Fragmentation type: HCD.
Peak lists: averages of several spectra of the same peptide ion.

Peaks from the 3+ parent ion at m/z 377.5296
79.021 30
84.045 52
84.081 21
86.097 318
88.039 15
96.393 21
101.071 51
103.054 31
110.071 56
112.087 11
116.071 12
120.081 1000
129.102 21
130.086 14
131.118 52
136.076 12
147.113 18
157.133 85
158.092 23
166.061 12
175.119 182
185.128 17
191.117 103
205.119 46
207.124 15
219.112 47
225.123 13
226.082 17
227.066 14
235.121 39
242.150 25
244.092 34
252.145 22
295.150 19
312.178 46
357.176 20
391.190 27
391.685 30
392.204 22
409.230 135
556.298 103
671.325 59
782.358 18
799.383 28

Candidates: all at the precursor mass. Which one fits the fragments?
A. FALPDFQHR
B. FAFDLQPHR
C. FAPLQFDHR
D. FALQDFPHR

Answer D: FALQDFPHR. b and y ions matched in the spectrum: 4 for A, 5 for B, 3 for C and 8 for D.

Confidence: very high
Fragment ions: 175.119 = y(1) | 312.178 = y(2) | 409.230 = y(3) | 205.119 = y(3)^2 | 556.298 = y(4) | 671.325 = y(5) | 799.383 = y(6) | 219.112 = b(2) | 158.092 = y(1)-NH3 | 295.150 = y(2)-NH3 | 392.204 = y(3)-NH3 | 782.358 = y(6)-NH3 | 391.190 = y(6)-H2O^2 | 391.685 = y(6)-NH3^2 | 191.117 = a(2) | 157.133 = internal AL-CO | 185.128 = internal AL | 207.124 = internal PH-CO | 235.121 = internal PH | 242.150 = internal LQ | 244.092 = internal QD | 357.176 = internal LQD | 84.045 = Imm-Q-NH3 | 86.097 = Imm-L/I | 88.039 = Imm-D | 101.071 = Imm-Q | 110.071 = Imm-H | 112.087 = Imm-R-NH3 | 120.081 = Imm-F